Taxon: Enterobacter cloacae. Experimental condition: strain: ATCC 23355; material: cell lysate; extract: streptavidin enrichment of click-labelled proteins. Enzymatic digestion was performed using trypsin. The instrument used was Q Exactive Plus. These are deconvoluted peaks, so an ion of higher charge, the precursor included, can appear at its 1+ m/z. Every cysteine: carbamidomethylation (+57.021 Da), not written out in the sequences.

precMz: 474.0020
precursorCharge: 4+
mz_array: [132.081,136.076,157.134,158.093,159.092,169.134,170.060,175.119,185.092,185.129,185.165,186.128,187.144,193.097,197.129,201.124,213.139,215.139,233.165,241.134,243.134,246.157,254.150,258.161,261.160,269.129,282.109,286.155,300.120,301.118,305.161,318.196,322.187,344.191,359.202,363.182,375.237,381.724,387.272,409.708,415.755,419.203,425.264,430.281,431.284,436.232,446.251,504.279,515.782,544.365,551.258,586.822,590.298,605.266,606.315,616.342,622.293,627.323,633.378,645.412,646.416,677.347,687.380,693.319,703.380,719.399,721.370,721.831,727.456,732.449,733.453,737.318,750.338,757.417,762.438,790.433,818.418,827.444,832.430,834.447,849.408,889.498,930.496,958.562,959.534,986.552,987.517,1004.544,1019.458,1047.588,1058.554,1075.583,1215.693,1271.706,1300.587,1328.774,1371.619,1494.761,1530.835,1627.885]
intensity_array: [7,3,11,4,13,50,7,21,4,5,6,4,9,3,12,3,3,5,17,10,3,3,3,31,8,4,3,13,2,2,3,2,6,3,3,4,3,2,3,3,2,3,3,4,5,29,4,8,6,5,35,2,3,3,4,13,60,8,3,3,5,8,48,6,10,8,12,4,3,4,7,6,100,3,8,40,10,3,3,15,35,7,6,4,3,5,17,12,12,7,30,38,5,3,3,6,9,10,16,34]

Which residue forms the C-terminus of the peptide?
Arginine, symbol R.

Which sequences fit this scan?
WVLASRPHGAPVADNFR [99%]

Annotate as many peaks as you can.
m/z 175.119: y1
m/z 322.187: y2
m/z 436.232: y3
m/z 551.258: y4
m/z 622.293: y5
m/z 721.370: y6
m/z 818.418: y7
m/z 409.708: y7(2+)
m/z 1494.761: y14
m/z 286.155: b2
m/z 1004.544: b9
m/z 1075.583: b10
m/z 359.202: b10(3+)
m/z 586.822: b11(2+)
m/z 1271.706: b12
m/z 158.093: y1-NH3
m/z 305.161: y2-NH3
m/z 419.203: y3-NH3
m/z 605.266: y5-NH3
m/z 930.496: b8-NH3
m/z 987.517: b9-NH3
m/z 1058.554: b10-NH3
m/z 258.161: a2
m/z 1047.588: a10
m/z 301.118: internal ADN
m/z 363.182: internal PHGA
m/z 159.092: W immonium

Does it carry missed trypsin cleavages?
None present.

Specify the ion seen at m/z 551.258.
The signal at m/z 551.258 is annotated y4: the last 4 residues (DNFR), charge 1+.

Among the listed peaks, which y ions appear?
y1, y2, y3, y4, y5, y6, y7 and y14.